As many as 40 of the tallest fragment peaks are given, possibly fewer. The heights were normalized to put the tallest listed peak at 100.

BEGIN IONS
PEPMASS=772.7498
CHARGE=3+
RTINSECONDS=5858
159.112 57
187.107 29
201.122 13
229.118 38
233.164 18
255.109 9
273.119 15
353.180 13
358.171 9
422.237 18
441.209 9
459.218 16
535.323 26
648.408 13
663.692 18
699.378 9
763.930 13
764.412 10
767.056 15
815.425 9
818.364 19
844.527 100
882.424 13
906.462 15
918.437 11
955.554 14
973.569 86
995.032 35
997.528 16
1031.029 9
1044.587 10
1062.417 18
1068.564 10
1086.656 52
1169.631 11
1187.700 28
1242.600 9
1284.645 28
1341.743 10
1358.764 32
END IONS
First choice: VEVPEGILSVTSAKPGISETFR [tentative]
Precursor neutral mass: 2315.228 Da
What each peak is:
- 201.122: a2
- 229.118: b2
- 663.692: y19^3
- 906.462: y8
- 995.032: y19^2
- 1044.587: y20^2
Apparently also in the isolation window: SVGNTIEPVILFQK/2 at m/z 772.93, with b2 187.107, b4 358.171, y3 422.237, b5 459.218, y4 535.323, y5 648.408, y7 844.527, y8 973.569, y9 1086.656, y10 1187.700, y12 1358.764

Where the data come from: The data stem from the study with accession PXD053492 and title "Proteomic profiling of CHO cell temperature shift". Organism: Cricetulus griseus. Sample conditions: strain: CHO-K1 (monoclonal antibody producing); material: cells; medium: SFM-II; treatment: temperature shift to 31 °C. The peptides come from proteins digested with trypsin. The instrument in this experiment was Orbitrap Eclipse; ions were fragmented by HCD.